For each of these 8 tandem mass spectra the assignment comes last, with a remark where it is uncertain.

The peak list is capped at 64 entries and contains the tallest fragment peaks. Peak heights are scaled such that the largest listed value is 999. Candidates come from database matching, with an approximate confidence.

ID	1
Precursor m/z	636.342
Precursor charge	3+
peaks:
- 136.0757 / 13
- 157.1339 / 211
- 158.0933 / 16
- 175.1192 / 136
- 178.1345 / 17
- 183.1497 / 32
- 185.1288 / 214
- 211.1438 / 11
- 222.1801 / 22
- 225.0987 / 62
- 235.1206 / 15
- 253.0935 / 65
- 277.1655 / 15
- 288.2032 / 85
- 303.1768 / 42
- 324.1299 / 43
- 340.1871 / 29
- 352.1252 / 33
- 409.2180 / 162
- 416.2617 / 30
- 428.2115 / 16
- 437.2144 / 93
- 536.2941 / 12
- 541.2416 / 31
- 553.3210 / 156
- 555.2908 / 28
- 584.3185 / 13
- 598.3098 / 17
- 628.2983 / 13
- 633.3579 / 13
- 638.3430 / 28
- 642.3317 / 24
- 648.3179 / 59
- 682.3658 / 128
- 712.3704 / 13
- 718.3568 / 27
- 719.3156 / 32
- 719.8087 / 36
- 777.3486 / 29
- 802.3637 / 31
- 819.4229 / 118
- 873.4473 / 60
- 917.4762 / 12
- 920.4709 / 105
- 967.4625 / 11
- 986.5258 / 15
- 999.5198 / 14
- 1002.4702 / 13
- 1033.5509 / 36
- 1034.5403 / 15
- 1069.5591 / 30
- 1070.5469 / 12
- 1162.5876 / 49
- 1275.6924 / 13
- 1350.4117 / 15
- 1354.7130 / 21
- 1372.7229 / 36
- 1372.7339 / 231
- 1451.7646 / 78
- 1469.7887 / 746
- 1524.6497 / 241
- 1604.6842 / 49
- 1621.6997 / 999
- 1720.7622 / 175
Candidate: IADHPPIELTHEHIQR via the M+1 peak
Conf.: 0.90
Ion assignments: a2 = 157.1339, y1-NH3 = 158.0933, y1 = 175.1192, internal-PI-CO = 183.1497, b2 = 185.1288, internal-PI = 211.1438, internal-DH-CO = 225.0987, internal-HP = 235.1206, internal-DH = 253.0935, y4++ = 277.1655, y2 = 303.1768, internal-ADH = 324.1299, internal-PIE = 340.1871, a4 = 409.2180, y3 = 416.2617, b4 = 437.2144, y4-NH3 = 536.2941, y4 = 553.3210, y15+++ = 598.3098, y10++ = 638.3430, y5 = 682.3658, y6 = 819.4229, b8 = 873.4473, y7 = 920.4709, b9 = 986.5258, y8 = 1033.5509, b10-H2O = 1069.5591, y9 = 1162.5876, y10 = 1275.6924, y11-H2O = 1354.7130, y11 = 1372.7339, y12-H2O = 1451.7646, y12 = 1469.7887

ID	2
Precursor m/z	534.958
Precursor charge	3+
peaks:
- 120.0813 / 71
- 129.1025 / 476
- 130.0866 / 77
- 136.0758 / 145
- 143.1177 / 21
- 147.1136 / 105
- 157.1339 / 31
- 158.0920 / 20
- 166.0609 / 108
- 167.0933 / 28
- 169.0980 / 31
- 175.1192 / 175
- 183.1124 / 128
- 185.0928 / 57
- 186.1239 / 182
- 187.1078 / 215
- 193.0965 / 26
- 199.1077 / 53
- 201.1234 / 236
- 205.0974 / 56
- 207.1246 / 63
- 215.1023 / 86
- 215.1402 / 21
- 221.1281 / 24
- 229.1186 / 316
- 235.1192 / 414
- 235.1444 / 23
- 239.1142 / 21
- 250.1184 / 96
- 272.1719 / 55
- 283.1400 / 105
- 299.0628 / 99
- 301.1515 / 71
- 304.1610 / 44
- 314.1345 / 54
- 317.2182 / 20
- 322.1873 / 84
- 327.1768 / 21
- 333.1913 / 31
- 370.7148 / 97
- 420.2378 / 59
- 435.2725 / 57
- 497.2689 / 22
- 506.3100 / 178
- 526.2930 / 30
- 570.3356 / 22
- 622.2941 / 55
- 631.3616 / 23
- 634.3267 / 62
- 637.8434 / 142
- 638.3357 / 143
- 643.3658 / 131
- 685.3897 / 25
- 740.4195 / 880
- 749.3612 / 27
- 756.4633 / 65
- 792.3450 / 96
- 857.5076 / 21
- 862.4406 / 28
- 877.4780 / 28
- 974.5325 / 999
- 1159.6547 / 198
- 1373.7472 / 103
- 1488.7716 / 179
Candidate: LDVDGKPHPHAFLR via the M+1 peak
Conf.: 0.99
Ion assignments: immonium F = 120.0813, y1-NH3 = 158.0920, y1 = 175.1192, internal-GK = 186.1239, internal-DV-CO = 187.1078, a2 = 201.1234, internal-PH-CO = 207.1246, internal-DV = 215.1023, b2 = 229.1186, internal-PH = 235.1192, internal-DGK = 301.1515, y5++ = 322.1873, y6++ = 370.7148, internal-GKPH = 420.2378, y3 = 435.2725, y4 = 506.3100, y11++ = 637.8434, y5 = 643.3658, y6 = 740.4195, b8 = 862.4406, y7 = 877.4780, y8 = 974.5325, y10 = 1159.6547, y12 = 1373.7472, y13 = 1488.7716

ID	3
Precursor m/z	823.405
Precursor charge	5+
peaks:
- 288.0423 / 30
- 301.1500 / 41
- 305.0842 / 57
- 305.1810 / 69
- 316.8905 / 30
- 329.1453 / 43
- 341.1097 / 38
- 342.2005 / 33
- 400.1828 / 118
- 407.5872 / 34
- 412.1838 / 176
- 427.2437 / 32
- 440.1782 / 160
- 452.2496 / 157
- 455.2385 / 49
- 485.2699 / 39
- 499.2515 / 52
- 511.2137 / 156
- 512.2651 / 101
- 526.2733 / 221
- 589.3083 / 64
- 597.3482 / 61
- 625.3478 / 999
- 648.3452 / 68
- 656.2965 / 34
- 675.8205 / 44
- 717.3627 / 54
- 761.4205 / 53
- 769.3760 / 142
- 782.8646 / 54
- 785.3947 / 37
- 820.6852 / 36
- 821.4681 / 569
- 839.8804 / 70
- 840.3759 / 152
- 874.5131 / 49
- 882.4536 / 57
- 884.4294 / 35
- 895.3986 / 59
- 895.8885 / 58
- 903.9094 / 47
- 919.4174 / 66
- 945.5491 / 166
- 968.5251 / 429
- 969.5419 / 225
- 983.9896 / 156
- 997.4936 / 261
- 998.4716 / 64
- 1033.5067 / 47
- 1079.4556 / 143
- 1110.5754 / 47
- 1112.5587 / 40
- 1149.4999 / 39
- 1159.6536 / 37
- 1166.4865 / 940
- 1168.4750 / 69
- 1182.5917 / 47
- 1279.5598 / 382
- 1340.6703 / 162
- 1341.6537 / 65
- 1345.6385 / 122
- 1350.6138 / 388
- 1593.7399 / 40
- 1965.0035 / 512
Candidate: LFGHAVPVFPDDKEAILDLASAQN(+0.98)GGVAISC(+57.02)SDQHFGTK
Conf.: 0.75
Ion assignments: y3 = 305.1810, internal-N(+0.98)GGV = 329.1453, internal-ILD = 342.2005, a4 = 427.2437, y4 = 452.2496, b4 = 455.2385, b5 = 526.2733, y5 = 589.3083, a6 = 597.3482, b6 = 625.3478, y12++ = 675.8205, y6 = 717.3627, b8 = 821.4681, y16++ = 839.8804, y17-NH3++ = 895.3986, y17++ = 903.9094, y8 = 919.4174, b9 = 968.5251, y9 = 1079.4556, y10 = 1166.4865, y11 = 1279.5598, y26++ = 1345.6385, y12 = 1350.6138, b18 = 1965.0035

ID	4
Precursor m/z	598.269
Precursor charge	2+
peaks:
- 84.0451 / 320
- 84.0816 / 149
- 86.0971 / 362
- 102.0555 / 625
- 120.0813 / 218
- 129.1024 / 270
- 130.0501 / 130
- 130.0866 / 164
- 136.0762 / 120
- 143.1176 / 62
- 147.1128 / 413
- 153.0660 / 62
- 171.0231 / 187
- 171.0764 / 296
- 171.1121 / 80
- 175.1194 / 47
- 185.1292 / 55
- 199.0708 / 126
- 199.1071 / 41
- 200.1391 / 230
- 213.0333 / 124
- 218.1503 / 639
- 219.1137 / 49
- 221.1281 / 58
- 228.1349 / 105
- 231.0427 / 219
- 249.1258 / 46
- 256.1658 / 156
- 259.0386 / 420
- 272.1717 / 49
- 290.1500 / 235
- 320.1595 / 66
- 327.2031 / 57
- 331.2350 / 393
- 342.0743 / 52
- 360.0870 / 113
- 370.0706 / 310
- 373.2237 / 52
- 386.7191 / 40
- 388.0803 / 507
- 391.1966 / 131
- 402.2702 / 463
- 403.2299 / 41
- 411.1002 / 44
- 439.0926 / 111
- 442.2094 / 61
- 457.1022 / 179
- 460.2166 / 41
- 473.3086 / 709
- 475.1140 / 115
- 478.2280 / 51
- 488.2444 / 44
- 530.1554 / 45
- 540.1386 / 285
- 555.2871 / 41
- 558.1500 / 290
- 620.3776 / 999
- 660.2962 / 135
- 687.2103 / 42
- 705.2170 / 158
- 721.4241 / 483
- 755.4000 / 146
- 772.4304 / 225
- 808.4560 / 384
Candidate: C(+39.99)DESTFAALAK
Conf.: 0.75
Ion assignments: immonium E-H2O = 84.0451, immonium K-NH3 = 84.0816, immonium L/I = 86.0971, immonium E = 102.0555, immonium F = 120.0813, y1-H2O = 129.1024, y1-NH3 = 130.0866, y1 = 147.1128, internal-AL = 185.1292, y2-H2O = 200.1391, y2 = 218.1503, internal-FA = 219.1137, internal-TF-CO = 221.1281, a2 = 231.0427, internal-TF = 249.1258, internal-AAL = 256.1658, b2 = 259.0386, internal-FAA = 290.1500, internal-TFA = 320.1595, internal-AALA = 327.2031, y3 = 331.2350, a3 = 360.0870, b3-H2O = 370.0706, b3 = 388.0803, internal-TFAA = 391.1966, y4 = 402.2702, b4-H2O = 457.1022, y5 = 473.3086, b4 = 475.1140, b5-H2O = 558.1500, y6 = 620.3776, b6-H2O = 705.2170, y7 = 721.4241, y8 = 808.4560

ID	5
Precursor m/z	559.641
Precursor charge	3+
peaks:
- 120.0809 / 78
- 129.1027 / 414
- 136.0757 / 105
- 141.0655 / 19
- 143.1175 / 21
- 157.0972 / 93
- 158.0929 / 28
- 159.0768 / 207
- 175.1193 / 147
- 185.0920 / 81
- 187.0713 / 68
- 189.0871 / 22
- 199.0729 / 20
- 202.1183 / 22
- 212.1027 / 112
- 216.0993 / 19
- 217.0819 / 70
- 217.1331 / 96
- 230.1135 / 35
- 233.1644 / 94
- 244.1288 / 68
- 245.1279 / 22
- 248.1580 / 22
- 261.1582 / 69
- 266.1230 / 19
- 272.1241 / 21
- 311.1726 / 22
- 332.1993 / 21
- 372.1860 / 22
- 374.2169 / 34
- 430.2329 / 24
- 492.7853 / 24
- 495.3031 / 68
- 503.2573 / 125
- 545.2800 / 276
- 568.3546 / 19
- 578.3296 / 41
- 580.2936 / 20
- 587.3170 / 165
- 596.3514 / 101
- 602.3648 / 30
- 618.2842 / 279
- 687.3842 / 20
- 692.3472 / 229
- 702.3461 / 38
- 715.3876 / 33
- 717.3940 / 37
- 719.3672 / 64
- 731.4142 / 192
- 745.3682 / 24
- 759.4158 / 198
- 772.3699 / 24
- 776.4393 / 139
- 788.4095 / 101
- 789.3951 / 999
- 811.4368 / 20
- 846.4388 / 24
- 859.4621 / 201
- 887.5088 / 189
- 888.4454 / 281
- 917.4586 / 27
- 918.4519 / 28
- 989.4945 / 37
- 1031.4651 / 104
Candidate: RLPQTYKPFGGAGQR via the M+1 peak
Conf.: 0.99
Ion assignments: immonium F = 120.0809, immonium Y = 136.0757, y1-NH3 = 158.0929, y1 = 175.1193, internal-QT-CO = 202.1183, internal-QT-H2O = 212.1027, internal-PF-CO = 217.1331, internal-QT = 230.1135, internal-PF = 245.1279, b4++ = 248.1580, b8++ = 492.7853, b4 = 495.3031, y6 = 545.2800, a5 = 568.3546, b5 = 596.3514, y7 = 692.3472, b6 = 759.4158, y8-NH3 = 772.3699, y8 = 789.3951, b7 = 887.5088

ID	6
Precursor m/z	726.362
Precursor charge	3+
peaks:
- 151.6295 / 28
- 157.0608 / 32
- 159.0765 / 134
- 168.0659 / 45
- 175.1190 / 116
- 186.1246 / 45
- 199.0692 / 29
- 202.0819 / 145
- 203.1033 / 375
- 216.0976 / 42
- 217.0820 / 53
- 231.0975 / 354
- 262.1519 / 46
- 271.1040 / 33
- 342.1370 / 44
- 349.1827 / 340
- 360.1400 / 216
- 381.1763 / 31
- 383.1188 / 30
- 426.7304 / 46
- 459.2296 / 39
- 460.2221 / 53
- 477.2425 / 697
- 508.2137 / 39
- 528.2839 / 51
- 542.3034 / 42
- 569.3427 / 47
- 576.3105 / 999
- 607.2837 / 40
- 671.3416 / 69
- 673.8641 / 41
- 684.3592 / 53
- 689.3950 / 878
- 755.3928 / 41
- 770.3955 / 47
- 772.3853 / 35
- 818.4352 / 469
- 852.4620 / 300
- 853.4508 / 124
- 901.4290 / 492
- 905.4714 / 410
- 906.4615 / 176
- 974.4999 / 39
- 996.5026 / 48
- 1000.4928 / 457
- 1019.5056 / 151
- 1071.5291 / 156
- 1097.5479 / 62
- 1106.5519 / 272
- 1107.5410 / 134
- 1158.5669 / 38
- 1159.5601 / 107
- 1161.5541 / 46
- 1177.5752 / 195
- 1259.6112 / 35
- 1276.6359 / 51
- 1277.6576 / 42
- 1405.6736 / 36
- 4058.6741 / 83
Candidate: TEELNK(+57.02)EVASNSELVQSSR
Conf.: 0.70
Ion assignments: internal-AS = 159.0765, y1 = 175.1190, internal-SN = 202.0819, a2 = 203.1033, internal-QS = 216.0976, internal-SE = 217.0820, b2 = 231.0975, y2 = 262.1519, y3 = 349.1827, b3 = 360.1400, y4-H2O = 459.2296, y4-NH3 = 460.2221, y4 = 477.2425, y5 = 576.3105, y6 = 689.3950, b6 = 772.3853, y7 = 818.4352, b7 = 901.4290, y8 = 905.4714, b8 = 1000.4928, y9 = 1019.5056, b9 = 1071.5291, y10 = 1106.5519, b10 = 1158.5669, y11-H2O = 1159.5601, y11 = 1177.5752, y12-NH3 = 1259.6112, y12 = 1276.6359, y13 = 1405.6736

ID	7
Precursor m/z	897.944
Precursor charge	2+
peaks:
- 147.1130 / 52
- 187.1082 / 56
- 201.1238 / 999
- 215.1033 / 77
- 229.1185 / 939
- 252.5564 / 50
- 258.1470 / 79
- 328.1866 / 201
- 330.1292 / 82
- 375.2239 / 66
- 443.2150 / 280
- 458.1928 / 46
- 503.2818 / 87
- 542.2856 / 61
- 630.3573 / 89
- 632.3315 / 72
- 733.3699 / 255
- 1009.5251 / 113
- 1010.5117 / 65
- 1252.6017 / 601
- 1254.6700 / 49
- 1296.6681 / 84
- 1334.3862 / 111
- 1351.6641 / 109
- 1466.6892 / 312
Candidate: DLVDVDQLYTEQVEK via the M+1 peak
Conf.: 0.99
Ion assignments: y1 = 147.1130, internal-VD-CO = 187.1082, a2 = 201.1238, internal-VD = 215.1033, b2 = 229.1185, y2-H2O = 258.1470, b3 = 328.1866, internal-DVD = 330.1292, y3 = 375.2239, b4 = 443.2150, y4 = 503.2818, b5 = 542.2856, y5 = 632.3315, y6 = 733.3699, y8 = 1009.5251, y10 = 1252.6017, y11 = 1351.6641, y12 = 1466.6892

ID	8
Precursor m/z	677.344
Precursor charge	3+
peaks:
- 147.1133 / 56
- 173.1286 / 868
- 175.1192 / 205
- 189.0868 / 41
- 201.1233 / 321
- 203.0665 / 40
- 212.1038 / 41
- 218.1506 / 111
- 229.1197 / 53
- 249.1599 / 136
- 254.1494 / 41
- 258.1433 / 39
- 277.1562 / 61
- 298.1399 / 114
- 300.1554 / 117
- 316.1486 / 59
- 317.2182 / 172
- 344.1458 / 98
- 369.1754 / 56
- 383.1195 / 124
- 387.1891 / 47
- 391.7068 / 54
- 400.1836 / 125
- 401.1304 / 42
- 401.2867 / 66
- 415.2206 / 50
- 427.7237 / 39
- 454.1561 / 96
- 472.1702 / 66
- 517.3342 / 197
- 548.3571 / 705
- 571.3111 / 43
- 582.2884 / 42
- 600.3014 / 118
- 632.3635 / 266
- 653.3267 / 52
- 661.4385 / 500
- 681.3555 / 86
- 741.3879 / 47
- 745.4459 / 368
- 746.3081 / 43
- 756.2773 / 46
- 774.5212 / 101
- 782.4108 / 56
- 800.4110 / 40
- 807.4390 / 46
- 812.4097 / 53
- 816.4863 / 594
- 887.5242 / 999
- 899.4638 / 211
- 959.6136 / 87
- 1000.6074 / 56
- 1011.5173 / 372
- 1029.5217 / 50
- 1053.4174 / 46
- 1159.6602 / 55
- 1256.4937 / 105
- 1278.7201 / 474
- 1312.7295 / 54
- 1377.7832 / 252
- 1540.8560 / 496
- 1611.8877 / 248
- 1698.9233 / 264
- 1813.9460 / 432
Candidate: ESDSAYVPAEANLIFLIR, carrying a sodium ion in place of a proton (+21.982 Da) at an undetermined site
Conf.: 0.90
Ion assignments: y1 = 175.1192, a2 = 189.0868, b4-H2O = 401.1304, y3 = 401.2867, b5-H2O = 472.1702, y4 = 548.3571, y5 = 661.4385, y6 = 774.5212, y8 = 959.6136, b10-H2O = 1053.4174, b12 = 1256.4937, y11 = 1278.7201, y12 = 1377.7832, y13 = 1540.8560, y14 = 1611.8877, y15 = 1698.9233, y16 = 1813.9460

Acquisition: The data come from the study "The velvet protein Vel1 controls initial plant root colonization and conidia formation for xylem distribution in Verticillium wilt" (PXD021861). Biological source: Verticillium dahliae JR2. Proteolysis: trypsin. The instrument used was Q Exactive HF. Fragments with a clear isotope pattern were recalculated as singly charged ions.